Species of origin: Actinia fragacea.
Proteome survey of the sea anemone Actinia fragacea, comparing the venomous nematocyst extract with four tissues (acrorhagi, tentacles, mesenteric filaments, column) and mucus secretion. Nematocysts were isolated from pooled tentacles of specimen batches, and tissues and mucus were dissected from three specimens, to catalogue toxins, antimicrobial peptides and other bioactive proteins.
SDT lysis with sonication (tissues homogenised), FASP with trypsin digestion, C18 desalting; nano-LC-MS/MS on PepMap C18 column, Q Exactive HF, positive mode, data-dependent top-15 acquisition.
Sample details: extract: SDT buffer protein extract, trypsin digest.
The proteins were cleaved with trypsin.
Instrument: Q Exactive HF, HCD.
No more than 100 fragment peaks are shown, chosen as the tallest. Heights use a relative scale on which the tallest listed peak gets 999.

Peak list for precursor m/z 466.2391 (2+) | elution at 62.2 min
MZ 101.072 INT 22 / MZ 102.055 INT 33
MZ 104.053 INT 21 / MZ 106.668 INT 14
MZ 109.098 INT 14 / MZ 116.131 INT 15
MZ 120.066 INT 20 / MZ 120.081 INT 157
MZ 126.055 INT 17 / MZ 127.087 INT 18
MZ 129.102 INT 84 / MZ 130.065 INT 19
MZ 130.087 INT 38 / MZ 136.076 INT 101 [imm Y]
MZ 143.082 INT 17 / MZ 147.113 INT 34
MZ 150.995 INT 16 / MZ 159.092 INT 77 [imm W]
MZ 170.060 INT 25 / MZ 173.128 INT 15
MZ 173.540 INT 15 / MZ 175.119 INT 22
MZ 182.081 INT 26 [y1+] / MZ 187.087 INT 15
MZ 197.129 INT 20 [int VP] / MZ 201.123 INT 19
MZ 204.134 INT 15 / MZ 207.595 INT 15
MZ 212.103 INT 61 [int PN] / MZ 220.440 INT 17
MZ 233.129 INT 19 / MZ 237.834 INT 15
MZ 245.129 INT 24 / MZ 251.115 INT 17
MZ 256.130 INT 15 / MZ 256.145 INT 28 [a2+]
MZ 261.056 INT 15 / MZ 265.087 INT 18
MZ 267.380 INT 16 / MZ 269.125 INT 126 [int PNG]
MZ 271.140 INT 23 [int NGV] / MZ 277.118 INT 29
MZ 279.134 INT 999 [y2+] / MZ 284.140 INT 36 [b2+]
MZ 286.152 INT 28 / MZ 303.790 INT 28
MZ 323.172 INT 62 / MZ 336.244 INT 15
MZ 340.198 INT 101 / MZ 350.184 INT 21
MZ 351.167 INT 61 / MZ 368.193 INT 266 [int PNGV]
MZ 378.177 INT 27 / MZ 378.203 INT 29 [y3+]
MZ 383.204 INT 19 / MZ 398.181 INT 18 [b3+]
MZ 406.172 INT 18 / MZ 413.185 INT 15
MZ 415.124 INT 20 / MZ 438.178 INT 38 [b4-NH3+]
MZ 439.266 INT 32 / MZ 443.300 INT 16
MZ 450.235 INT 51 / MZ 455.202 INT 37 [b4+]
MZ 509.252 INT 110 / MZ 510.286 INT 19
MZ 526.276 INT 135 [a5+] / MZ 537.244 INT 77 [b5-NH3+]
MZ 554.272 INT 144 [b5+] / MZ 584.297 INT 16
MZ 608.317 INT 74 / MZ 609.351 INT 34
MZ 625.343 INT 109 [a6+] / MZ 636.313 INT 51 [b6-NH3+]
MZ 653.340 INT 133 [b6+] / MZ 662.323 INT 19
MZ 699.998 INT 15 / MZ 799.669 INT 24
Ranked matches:
1) WPNGVVPY (99%)
Modifications: none; Molecular formula: C46H62N10O11; Calculated mass: 930.4600 Da; Cleavages seen: 6 of 7; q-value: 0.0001; Observed mass: 930.464 Da; Termini: one end was not made by the enzyme; Order not fixed by the main ion series: W1-P2